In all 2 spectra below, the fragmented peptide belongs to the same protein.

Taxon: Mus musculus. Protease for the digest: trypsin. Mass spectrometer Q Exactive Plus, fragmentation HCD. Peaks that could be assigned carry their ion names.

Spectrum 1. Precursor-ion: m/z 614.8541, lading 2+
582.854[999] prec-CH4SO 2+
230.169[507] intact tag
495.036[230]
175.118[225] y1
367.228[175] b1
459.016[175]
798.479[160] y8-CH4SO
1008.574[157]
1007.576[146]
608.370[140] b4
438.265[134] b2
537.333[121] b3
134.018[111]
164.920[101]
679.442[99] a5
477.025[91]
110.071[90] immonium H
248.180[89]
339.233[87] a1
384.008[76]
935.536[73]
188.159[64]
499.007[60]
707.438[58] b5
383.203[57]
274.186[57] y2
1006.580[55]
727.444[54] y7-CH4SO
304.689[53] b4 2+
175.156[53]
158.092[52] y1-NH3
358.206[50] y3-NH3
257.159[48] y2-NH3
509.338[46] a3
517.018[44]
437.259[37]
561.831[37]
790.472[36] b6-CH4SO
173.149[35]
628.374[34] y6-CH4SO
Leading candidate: [TMT6plex]-HAVAVM[Oxidation]TVR
Confidence: almost certain

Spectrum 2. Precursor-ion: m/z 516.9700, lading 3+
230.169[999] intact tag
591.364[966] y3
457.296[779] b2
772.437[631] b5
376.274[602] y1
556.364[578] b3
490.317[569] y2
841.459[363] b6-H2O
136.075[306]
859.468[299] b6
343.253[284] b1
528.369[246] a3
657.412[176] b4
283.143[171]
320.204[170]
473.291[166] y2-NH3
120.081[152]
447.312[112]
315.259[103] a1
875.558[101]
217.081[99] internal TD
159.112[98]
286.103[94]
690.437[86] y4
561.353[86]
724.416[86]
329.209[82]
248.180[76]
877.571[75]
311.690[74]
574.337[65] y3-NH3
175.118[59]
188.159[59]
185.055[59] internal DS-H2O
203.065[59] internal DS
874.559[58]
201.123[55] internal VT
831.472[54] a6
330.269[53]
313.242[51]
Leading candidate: [TMT6plex]-LNVTDSVTNK[TMT6plex]
Confidence: almost certain

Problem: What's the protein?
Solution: Serine/threonine-protein kinase RIO1 (Riok1, Q922Q2).

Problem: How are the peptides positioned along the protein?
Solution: LNVTDSVTNK (124-133), HAVAVMTVR (370-378).

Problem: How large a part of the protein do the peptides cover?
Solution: 19 out of 567 residues (3%).